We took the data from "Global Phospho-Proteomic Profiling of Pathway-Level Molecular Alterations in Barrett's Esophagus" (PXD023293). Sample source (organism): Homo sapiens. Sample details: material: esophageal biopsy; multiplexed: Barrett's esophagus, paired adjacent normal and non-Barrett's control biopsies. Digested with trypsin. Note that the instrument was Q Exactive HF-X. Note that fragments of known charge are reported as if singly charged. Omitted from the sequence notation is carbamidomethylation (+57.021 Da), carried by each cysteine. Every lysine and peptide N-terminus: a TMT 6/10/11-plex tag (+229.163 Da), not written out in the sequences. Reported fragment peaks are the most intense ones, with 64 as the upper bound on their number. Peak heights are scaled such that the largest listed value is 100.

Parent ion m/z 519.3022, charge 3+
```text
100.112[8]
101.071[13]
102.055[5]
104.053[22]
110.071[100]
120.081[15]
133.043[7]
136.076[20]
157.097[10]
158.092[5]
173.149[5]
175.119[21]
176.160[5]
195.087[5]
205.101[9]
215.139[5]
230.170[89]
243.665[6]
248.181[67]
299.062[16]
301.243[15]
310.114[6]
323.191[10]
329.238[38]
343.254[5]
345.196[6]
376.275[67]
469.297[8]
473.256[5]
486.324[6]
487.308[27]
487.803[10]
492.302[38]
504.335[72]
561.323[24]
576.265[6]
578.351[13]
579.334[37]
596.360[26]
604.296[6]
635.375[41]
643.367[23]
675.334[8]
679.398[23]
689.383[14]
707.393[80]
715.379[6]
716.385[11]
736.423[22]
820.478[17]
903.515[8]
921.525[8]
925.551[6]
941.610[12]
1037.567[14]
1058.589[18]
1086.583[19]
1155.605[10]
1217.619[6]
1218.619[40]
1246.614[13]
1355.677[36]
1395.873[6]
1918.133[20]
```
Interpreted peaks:
101.071,imm(Q)
104.053,imm(M)
136.076,imm(Y)
215.139,int. LT
230.170,intact tag
301.243,a1
329.238,b1
376.275,y1
486.324,y2-H2O
487.308,y2-NH3
492.302,b2
504.335,y2
561.323,b3-H2O
579.334,b3
635.375,y3
679.398,a4
689.383,b4-H2O
707.393,b4
736.423,y4
820.478,b5
903.515,b6-H2O
921.525,b6
Candidate: VYSQLTMQK
Match confidence: almost certain, 99%
Could also be: nothing close
Formula: C64[13C]8H120N14[15N]2O19S
Share of listed intensity explained: 52%
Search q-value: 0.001
Protein match: Epidermal growth factor receptor kinase substrate 8-like protein 2 (EPS8L2, Q9H6S3)
Protein's organism: Homo sapiens
Measured neutral mass: 1554.885 Da